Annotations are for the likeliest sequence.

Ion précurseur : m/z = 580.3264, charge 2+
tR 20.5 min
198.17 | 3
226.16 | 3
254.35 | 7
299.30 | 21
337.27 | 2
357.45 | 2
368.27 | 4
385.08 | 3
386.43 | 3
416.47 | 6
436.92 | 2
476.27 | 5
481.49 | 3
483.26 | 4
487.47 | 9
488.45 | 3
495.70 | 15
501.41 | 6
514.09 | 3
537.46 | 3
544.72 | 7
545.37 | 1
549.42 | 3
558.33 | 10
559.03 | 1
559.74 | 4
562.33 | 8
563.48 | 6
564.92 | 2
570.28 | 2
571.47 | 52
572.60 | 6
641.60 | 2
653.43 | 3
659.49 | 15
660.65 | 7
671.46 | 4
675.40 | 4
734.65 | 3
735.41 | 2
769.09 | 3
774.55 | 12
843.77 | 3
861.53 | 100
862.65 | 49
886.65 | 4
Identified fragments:
y4+: 416.47
y5+: 487.47
y6+: 558.33
y7+: 659.49
y8+: 774.55
y9+: 861.53
y10++: 495.70
b2+: 299.30
b3+: 386.43
b4+: 501.41
b9+: 886.65
y7-H2O+: 641.60
b3-H2O+: 368.27
precursor-H2O++: 571.47
y5+ iso1: 488.45
y7+ iso1: 660.65
y9+ iso1: 862.65
Ranked matches:
  (cam)-LKSDTAAAAVR	fair
  LK(cam)SDTAAAAVR	speculative
Protein: Ubiquitin-like modifier-activating enzyme 1 (Uba1, Q02053) | Protein positions: 527-537 | Observed mass: 1158.638 Da

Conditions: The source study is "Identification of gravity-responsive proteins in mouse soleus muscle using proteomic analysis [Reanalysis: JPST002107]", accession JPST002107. Source species: Mus musculus. The sample: strain: C57BL/6J; material: soleus muscle; treatment: spaceflight. Digestion of the proteins employed trypsin. Acquisition instrument: LTQ Orbitrap Elite. MS2 resolution: low (0.5 m/z tolerance).